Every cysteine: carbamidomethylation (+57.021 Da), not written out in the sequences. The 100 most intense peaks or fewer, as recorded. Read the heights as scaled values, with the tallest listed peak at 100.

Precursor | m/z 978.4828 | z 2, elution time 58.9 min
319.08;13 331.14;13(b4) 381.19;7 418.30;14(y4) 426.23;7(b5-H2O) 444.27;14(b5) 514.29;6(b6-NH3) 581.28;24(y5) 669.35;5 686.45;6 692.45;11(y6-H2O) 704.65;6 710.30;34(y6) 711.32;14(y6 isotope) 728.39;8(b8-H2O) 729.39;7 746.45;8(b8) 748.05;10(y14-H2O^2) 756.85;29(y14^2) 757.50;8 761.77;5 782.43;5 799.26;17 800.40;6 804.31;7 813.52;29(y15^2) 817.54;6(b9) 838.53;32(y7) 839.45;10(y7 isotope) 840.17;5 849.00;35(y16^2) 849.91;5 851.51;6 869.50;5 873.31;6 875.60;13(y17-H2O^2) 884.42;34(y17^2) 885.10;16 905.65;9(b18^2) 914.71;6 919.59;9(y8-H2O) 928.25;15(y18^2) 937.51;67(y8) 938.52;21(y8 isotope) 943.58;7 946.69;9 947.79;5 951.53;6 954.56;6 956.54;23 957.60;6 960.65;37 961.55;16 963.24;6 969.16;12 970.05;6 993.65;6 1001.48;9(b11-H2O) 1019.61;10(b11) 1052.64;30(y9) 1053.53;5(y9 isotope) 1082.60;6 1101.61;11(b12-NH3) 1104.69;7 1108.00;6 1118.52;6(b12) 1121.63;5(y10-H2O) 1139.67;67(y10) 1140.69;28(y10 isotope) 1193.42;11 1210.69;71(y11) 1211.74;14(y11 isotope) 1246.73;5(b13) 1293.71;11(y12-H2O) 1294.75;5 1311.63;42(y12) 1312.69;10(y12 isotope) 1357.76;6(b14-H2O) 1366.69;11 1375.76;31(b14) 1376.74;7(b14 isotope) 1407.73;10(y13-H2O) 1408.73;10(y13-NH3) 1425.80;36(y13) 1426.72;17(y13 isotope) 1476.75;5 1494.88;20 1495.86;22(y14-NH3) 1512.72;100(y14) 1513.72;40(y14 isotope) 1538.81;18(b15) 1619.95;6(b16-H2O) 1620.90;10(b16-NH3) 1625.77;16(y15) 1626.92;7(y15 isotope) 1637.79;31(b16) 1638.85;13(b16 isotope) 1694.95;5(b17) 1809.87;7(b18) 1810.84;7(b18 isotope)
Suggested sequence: TSAAISNTASDVKEYVGDK
Posterior probability: 0.99
Lower-ranked matches: nothing close
Mods: none; Calculated monoisotopic mass: 1954.9484 Da; Precursor mass error: +1.4 ppm; Cleavages seen: 18 of 18; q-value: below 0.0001; Source protein: Uncharacterized protein (NWMN_0651, A0A0H3K7G8); Residues: 48-66

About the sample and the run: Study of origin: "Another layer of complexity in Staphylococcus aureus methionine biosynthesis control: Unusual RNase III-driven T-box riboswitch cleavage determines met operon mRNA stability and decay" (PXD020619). In terms of species, the sample is from Staphylococcus aureus subsp. aureus str. Newman. Glass-bead lysis, TCEP reduction, iodoacetamide alkylation, tryptic in-solution digest, C18 ZipTip desalting; nanoLC (20 cm C18, 180 min acetonitrile gradient) on Orbitrap Elite/Velos Pro, full scan at 60,000 resolution, top-20 CID MS/MS in ion trap. Sample details: strain: Newman; material: cells; medium: chemically defined medium without methionine; treatment: methionine addition after methionine deprivation; dose: 10 mM methionine; time: 240 min after methionine addition; method: Orbitrap Elite, label-free. The protease here was trypsin. MS2 fragmentation method: CID. The fragment scans are low resolution (about ±0.5 m/z).